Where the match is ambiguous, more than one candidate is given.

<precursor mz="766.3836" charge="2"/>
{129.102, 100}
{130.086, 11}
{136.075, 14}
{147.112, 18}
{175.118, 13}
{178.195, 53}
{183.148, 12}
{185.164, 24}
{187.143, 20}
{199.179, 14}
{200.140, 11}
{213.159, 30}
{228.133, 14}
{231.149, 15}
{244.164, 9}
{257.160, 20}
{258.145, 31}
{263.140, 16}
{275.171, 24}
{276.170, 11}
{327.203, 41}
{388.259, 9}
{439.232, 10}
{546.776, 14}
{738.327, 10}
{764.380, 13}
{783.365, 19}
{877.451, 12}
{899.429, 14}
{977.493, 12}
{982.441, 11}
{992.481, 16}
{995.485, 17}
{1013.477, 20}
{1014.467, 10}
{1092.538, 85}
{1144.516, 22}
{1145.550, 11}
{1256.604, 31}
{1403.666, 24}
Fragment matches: 129.102 y1-H2O | 130.086 y1-NH3 | 136.075 Y immonium | 147.112 y1 | 257.160 y2-H2O | 258.145 y2-NH3 | 275.171 y2 | 276.170 b2 | 388.259 y3 | 439.232 b3 | 764.380 y6 | 877.451 y7 | 899.429 b7 | 992.481 y8 | 1013.477 b8 | 1144.516 b9 | 1256.604 y10 | 1403.666 y11
Plausible peptides: {"KFYTDLMNMIQK": 0.99}
Modified residues: none; Molecular formula: C69H110N16O19S2; Monoisotopic mass: 1530.7575 Da; Precursor error: -3.1 ppm; Explained intensity: 47%; Bonds covered: 11 of 11; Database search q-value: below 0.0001; Organism: Homo sapiens; Observed mass: 1530.753 Da

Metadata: The analysed material came from Homo sapiens. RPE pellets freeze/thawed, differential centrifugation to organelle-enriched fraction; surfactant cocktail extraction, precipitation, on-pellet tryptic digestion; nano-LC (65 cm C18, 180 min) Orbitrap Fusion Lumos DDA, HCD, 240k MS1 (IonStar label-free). Recorded for this sample: material: retinal pigment epithelium, organelle-enriched fraction; clinical group: no AMD (Minnesota Grading System stage 1). Peptides were produced with trypsin as the protease. The measurements were made on Orbitrap Fusion Lumos.